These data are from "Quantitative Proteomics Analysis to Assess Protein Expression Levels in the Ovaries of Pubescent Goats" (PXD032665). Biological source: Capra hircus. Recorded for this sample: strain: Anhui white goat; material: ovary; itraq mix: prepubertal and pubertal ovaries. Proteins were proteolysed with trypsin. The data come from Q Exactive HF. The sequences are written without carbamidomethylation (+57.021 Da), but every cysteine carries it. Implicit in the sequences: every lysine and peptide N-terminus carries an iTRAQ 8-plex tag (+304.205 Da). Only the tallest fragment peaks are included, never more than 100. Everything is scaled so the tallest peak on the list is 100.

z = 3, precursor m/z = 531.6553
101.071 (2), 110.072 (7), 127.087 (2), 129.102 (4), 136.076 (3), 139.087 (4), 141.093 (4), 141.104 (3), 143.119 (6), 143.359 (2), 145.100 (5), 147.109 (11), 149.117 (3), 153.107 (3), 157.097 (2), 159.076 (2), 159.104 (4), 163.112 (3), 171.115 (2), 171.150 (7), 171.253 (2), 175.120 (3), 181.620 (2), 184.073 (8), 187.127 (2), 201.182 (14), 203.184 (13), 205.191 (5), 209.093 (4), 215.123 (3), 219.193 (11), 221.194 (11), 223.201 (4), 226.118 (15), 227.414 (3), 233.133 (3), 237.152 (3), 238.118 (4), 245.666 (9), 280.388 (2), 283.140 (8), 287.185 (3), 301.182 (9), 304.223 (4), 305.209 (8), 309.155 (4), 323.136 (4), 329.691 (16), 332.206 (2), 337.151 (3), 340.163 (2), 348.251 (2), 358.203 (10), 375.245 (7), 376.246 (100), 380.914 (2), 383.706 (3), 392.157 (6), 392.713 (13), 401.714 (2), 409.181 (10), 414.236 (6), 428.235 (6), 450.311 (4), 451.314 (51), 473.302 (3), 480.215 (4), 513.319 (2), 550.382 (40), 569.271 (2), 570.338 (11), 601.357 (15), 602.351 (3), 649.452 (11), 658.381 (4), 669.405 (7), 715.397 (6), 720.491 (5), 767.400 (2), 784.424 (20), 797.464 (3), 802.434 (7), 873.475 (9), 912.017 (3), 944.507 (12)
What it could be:
* APQGGSAAVVK, high
Elemental formula: C56[13C]14H121N19[15N]2O20; Precursor mass error: -4.2 ppm; Protein's organism: Capra hircus; Measured neutral mass: 1591.944 Da; Stretches of unproven order: none
Labelled peaks:
m/z 376.246: b1
m/z 451.314: y1
m/z 550.382: y2
m/z 784.424: b6-H2O
m/z 601.357: b3
m/z 226.118: internal-PQ
m/z 944.507: b8
m/z 649.452: y3
m/z 873.475: b7
m/z 305.209: cleaved tag
m/z 283.140: internal-PQG
m/z 802.434: b6
m/z 715.397: b5
m/z 720.491: y4
m/z 658.381: b4
m/z 473.302: b2
m/z 101.071: Q immonium
m/z 159.076: internal-SA
m/z 348.251: a1
m/z 340.163: internal-PQGG